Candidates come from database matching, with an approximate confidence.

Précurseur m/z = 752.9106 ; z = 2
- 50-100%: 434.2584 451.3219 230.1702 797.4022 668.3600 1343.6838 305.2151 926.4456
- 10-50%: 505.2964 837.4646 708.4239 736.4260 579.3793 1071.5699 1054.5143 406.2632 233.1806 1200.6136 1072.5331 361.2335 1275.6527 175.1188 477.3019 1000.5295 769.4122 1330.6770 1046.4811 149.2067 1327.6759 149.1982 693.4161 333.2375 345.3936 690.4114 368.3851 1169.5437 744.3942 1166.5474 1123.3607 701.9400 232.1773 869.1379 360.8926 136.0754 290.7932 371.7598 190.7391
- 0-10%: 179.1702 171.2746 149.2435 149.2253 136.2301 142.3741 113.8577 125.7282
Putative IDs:
* (+304.21)-EAYEEQK(+304.21) (99%)
Bonds covered: 6 of 6; Protein match: ATP-binding cassette sub-family C member 9 (Abcc9, P70170); Protein positions: 266-272; Organism: Mus musculus; Precursor neutral mass: 1503.807 Da; Order taken from the database: none
Fragment assignments:
| m/z | ion |
|---|---|
| 434.2584 | b1 |
| 451.3219 | y1 |
| 797.4022 | b4 |
| 668.3600 | b3 |
| 305.2151 | tag ion |
| 926.4456 | b5 |
| 505.2964 | b2 |
| 837.4646 | y4 |
| 708.4239 | y3 |
| 579.3793 | y2 |
| 1071.5699 | y6 |
| 1054.5143 | b6 |
| 406.2632 | a1 |
| 477.3019 | a2 |
| 1000.5295 | y5 |
| 769.4122 | a4 |
| 690.4114 | y3-H2O |
| 744.3942 | p-NH3++ |
| 136.0754 | Imm-Y |

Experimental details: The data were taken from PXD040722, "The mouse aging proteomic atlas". The biological source of the sample is Mus musculus. Conditions of this sample: strain: C57BL/6J; genotype: wild type; mixed in run: ages 6, 15, 24 and 30 months. Enzyme: trypsin. The mass spectrometer was Orbitrap Fusion Lumos.